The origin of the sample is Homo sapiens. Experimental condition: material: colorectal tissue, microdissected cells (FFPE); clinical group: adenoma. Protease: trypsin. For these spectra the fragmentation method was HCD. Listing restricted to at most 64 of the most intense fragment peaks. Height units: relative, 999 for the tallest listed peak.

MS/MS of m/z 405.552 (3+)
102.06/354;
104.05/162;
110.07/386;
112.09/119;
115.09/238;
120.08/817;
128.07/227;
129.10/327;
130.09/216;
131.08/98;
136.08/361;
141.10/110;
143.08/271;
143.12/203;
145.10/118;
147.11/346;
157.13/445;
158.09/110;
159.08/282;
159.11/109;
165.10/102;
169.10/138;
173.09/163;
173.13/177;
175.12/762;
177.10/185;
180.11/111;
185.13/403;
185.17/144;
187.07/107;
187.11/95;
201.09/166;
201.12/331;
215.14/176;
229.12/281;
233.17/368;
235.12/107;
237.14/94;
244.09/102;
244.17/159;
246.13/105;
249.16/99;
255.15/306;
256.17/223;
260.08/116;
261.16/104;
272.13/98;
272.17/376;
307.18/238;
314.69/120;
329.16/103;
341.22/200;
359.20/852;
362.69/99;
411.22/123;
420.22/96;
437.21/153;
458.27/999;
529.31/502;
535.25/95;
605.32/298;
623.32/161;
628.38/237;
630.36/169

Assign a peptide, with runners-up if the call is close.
{"LAAAEETAVSPR": "99%"}

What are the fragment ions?
imm E 102.06; imm R-NH3 112.09; a2 157.13; y1-NH3 158.09; y1 175.12; b2 185.13; y2-NH3 255.15; b3 256.17; int(AAE) 272.13; y2 272.17; y3 359.20; y4 458.27; y5 529.31; y6 630.36

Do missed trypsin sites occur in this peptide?
No, none.

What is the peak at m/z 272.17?
The annotation at m/z 272.17 is y2, which stands for the last 2 residues (PR), charge 1+.